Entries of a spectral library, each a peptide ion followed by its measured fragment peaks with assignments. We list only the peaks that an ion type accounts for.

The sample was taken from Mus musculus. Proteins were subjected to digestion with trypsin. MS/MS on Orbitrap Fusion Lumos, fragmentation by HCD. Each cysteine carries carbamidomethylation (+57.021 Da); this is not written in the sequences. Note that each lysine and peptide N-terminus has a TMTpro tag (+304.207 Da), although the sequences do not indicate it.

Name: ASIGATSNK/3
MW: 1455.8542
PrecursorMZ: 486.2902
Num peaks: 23
161.092 6 int. TS-CO
171.077 9 int. TS-H2O
173.092 5 int. AT
189.087 4 int. TS
202.082 4 int. SN
305.215 28 cleaved tag
348.257 5 a1+
376.252 22 b1+
445.273 14 b2-H2O+
451.320 77 y1+
463.284 100 b2+
548.336 11 y2-NH3+
548.374 10 a3+
558.359 8 b3-H2O+
565.364 46 y2+
576.370 28 b3+
633.390 96 b4+
635.368 7 y3-NH3+
652.396 34 y3+
676.433 11 a5+
704.427 45 b5+
753.447 6 y4+
787.465 6 b6-H2O+
Chance of being right: 90%